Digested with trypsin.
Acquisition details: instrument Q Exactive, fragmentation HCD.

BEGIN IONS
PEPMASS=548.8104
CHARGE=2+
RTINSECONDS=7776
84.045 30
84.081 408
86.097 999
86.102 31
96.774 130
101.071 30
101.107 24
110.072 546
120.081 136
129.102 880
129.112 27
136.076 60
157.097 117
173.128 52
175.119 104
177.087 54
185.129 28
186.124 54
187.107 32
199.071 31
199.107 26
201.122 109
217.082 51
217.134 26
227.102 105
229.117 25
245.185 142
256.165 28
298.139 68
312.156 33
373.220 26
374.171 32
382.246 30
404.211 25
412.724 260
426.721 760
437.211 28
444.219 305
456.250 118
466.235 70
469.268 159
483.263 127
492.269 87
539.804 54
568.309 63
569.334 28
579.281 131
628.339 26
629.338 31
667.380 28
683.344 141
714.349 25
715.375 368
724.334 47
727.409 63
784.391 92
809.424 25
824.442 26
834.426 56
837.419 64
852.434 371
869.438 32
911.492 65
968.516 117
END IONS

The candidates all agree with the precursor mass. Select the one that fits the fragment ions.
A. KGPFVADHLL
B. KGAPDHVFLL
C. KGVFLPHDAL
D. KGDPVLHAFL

Option A, KGPFVADHLL. Counting the matched b and y ions gives 12 for A, 8 for B, 5 for C and 5 for D.

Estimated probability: 0.99
Fragment assignments:
84.081,imm K-NH3
86.097,imm L/I
101.107,a1+
110.072,imm H
120.081,imm F
186.124,b2+
245.185,y2+
382.246,y3+
426.721,b8++
437.211,int(ADHL)
456.250,y8++
483.263,b9++
539.804,precursor-H2O++
568.309,y5+
667.380,y6+
715.375,b7+
824.442,a8+
834.426,b8-H2O+
852.434,b8+
911.492,y8+
968.516,y9+